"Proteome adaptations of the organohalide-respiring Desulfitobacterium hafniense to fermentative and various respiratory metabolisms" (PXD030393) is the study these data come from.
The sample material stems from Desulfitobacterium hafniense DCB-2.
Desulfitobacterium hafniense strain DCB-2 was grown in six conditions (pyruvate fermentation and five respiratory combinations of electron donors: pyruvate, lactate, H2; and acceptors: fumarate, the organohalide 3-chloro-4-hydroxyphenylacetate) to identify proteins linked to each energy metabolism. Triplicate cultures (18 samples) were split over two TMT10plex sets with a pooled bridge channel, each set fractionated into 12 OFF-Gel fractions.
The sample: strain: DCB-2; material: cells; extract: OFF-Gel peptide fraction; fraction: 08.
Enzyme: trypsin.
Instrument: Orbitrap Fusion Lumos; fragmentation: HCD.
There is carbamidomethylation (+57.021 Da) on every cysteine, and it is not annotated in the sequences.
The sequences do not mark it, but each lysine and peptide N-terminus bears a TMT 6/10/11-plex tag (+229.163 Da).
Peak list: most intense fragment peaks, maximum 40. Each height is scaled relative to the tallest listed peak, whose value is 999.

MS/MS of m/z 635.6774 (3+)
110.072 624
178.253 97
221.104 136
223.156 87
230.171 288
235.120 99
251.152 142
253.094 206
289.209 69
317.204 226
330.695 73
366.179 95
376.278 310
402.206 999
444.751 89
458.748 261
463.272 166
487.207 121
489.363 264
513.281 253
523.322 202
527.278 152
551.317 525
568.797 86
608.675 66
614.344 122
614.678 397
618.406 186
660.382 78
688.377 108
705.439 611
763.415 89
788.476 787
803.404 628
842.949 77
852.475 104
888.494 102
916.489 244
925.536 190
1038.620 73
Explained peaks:
- y1, 376.278
- y2, 489.363
- y3, 618.406
- y4, 705.439
- y5, 852.475
- b1, 317.204
- b3, 551.317
- b4, 688.377
- b5, 803.404
- b5^2, 402.206
- b6, 916.489
- b6^2, 458.748
- b7^2, 527.278
- y5-CH4SO, 788.476
- y6-CH4SO, 925.536
- y7-CH4SO, 1038.620
- a1, 289.209
- a3, 523.322
- a4, 660.382
- a6, 888.494
- prec-CH4SO^3, 614.344
- int LH-CO, 223.156
- int PH, 235.120
- int LH, 251.152
- int HD, 253.094
- int HDL, 366.179
- int PHHD, 487.207
- immonium H, 110.072
- whole tag, 230.171
Leading candidate: SPHHDLHM(ox)SELK (99%)
Molecular formula: C77[13C]8H135N21[15N]2O24S
Calculated monoisotopic mass: 1903.9980 Da
Backbone bonds with an ion: 10 of 11
Protein: Flagellar biosynthesis protein FlhF (Dhaf_4133, B8FTQ0)
Residues: 305-316
Protein's organism: Desulfitobacterium hafniense
Order taken from the database: P2-H3